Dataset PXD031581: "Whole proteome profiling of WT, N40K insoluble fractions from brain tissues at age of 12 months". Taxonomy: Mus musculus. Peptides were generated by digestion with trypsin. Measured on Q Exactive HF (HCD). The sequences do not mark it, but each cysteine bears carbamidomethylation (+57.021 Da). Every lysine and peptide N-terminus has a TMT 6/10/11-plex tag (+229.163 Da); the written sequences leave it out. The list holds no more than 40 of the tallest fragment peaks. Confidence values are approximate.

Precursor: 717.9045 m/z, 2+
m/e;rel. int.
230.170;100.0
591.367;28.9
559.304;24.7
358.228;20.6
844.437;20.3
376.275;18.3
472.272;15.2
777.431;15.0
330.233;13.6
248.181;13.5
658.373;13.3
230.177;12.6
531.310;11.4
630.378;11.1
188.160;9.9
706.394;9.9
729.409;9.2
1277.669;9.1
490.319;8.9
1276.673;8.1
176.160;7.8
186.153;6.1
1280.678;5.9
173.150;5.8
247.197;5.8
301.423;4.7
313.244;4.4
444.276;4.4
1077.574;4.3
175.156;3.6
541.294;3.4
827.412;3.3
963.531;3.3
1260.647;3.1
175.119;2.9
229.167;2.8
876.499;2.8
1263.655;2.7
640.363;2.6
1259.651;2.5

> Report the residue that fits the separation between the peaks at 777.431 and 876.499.
The spacing comes out at 99.068. That corresponds to valine (V), residue mass 99.068.

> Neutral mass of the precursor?
Result 1433.794 Da; calc: (m/z − 1.00728) × 2.

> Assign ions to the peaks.
intact tag = 230.170, a1 = 330.233, b1 = 358.228, y1 = 376.275, a2 = 444.276, b2 = 472.272, y2 = 490.319, a3 = 531.310, b3-H2O = 541.294, b3 = 559.304, y3 = 591.367, a4 = 630.378, b4-H2O = 640.363, b4 = 658.373, y4 = 706.394, b5 = 729.409, y5 = 777.431, b6-NH3 = 827.412, b6 = 844.437, y6 = 876.499, y7 = 963.531, y8 = 1077.574

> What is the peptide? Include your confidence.
QNSVADTNK - 99%

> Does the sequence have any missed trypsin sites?
Zero.